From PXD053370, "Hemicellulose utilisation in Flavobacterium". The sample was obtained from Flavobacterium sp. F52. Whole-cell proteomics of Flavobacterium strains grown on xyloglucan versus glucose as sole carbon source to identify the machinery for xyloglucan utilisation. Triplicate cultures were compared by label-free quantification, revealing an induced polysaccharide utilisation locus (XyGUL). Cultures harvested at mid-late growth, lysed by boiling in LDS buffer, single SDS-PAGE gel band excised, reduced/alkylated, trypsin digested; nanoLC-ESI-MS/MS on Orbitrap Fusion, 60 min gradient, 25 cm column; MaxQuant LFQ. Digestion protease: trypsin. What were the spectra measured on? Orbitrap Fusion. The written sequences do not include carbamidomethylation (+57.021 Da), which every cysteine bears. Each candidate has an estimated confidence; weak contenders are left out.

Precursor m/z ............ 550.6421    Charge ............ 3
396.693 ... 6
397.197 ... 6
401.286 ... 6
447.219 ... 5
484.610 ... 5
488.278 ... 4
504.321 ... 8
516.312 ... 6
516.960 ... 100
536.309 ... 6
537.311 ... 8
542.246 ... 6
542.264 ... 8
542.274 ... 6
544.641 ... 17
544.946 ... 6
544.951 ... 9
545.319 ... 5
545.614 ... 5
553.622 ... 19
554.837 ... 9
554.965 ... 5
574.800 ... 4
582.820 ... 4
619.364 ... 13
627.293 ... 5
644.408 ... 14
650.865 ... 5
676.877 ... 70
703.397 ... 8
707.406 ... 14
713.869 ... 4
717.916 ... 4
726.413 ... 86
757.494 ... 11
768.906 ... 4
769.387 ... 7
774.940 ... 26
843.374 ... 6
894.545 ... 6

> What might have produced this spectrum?
TPVDETLHLKDIIR
Certainty: high
Could also be: none

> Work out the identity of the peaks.
y3 (401.286) | y4 (516.312) | y5 (644.408) | y6 (757.494) | y7 (894.545) | y8(2+) (504.321) | y9(2+) (554.837) | y10(2+) (619.364) | y11(2+) (676.877) | y12(2+) (726.413) | y12(3+) (484.610) | y13(2+) (774.940) | y13(3+) (516.960) | b5 (542.246) | b8(2+) (447.219) | precursor-H2O(3+) (544.641)